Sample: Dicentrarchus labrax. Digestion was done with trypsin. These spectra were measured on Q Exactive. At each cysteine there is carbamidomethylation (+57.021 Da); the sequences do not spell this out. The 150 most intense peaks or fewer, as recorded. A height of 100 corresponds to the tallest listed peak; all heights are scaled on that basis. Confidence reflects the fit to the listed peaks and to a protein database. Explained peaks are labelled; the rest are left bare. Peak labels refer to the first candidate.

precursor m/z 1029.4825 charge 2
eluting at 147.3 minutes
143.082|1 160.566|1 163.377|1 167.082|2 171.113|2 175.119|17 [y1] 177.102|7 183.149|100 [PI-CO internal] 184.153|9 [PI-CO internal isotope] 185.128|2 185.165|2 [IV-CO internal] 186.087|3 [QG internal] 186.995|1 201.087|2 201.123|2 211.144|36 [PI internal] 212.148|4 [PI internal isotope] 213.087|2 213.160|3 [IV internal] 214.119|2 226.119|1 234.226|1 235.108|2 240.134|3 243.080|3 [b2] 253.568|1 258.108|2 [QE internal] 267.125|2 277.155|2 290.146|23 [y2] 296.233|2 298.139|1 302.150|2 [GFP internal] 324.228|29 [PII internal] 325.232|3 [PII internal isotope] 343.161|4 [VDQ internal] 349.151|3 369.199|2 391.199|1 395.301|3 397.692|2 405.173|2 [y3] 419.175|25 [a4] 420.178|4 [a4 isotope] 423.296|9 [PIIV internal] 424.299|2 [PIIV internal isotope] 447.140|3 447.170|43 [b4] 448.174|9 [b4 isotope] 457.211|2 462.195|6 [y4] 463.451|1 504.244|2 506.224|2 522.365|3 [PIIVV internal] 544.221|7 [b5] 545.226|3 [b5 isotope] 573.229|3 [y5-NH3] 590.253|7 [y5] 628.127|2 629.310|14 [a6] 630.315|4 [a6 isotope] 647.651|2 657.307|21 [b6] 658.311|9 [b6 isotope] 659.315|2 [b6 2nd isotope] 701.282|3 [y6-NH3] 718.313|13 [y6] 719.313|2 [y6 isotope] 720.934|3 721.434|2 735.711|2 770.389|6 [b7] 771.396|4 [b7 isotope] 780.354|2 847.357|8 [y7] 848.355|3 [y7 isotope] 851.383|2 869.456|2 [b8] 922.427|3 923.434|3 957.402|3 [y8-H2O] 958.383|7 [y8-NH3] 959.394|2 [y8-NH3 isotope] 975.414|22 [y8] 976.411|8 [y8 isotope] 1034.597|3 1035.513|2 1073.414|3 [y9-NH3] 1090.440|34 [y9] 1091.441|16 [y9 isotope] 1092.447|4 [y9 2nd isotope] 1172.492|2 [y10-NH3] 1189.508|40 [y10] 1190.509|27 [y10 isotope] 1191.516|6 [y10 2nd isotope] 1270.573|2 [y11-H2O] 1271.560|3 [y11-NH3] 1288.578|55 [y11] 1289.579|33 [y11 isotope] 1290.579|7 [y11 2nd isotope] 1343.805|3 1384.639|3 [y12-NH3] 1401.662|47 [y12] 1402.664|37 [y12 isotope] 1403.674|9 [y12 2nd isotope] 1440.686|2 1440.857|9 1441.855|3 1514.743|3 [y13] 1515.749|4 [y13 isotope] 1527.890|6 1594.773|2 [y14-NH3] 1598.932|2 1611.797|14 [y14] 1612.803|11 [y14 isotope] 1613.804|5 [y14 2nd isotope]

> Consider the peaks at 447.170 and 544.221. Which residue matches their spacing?
The spacing comes out at 97.051. That corresponds to proline (P), residue mass 97.053.

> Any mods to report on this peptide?
Yes: cyclisation to pyroglutamate on the N-terminus.

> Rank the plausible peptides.
[-17.0265]-QMGFPIIVVDQEQQGDDR, 0.99

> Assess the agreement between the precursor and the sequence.
A theoretical m/z of 1029.4835 puts the error at -1.0 ppm.

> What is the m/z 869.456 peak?
m/z 869.456 is b8: the first 8 residues (QMGFPIIV), charge 1+.